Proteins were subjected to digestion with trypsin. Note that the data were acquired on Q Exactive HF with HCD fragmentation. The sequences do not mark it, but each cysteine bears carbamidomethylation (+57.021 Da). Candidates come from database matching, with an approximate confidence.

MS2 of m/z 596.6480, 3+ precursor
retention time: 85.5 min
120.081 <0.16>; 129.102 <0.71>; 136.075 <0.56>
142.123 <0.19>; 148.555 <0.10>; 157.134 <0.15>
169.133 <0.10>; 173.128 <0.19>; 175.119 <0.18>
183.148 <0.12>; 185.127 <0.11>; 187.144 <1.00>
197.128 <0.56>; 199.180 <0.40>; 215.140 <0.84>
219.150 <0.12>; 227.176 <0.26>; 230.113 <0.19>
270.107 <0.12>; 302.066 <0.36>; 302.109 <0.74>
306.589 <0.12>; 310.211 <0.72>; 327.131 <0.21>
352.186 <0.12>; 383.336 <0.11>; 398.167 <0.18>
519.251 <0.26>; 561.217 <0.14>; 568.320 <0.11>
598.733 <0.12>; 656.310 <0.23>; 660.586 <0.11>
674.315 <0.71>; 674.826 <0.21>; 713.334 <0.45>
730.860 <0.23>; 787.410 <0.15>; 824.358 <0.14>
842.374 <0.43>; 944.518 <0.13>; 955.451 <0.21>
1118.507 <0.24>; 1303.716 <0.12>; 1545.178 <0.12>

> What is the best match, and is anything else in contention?
* ITLITQYLEGHGGTER: 99%

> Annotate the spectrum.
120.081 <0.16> n/a; 129.102 <0.71> n/a; 136.075 <0.56> immonium Y
142.123 <0.19> n/a; 148.555 <0.10> n/a; 157.134 <0.15> n/a
169.133 <0.10> n/a; 173.128 <0.19> n/a; 175.119 <0.18> y1+
183.148 <0.12> n/a; 185.127 <0.11> n/a; 187.144 <1.00> a2+
197.128 <0.56> b2-H2O+; 199.180 <0.40> int. LI-CO; 215.140 <0.84> b2+
219.150 <0.12> n/a; 227.176 <0.26> int. LI; 230.113 <0.19> int. TQ
270.107 <0.12> n/a; 302.066 <0.36> n/a; 302.109 <0.74> n/a
306.589 <0.12> n/a; 310.211 <0.72> b3-H2O+; 327.131 <0.21> n/a
352.186 <0.12> n/a; 383.336 <0.11> n/a; 398.167 <0.18> n/a
519.251 <0.26> y5+; 561.217 <0.14> n/a; 568.320 <0.11> n/a
598.733 <0.12> n/a; 656.310 <0.23> y6+; 660.586 <0.11> n/a
674.315 <0.71> y12++; 674.826 <0.21> n/a; 713.334 <0.45> y7+
730.860 <0.23> y13++; 787.410 <0.15> y14++; 824.358 <0.14> y8-H2O+
842.374 <0.43> y8+; 944.518 <0.13> n/a; 955.451 <0.21> y9+
1118.507 <0.24> y10+; 1303.716 <0.12> n/a; 1545.178 <0.12> n/a

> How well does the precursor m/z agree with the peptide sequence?
The calculated value is m/z 596.6477, and the resulting error is +0.5 ppm.

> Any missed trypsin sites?
None present.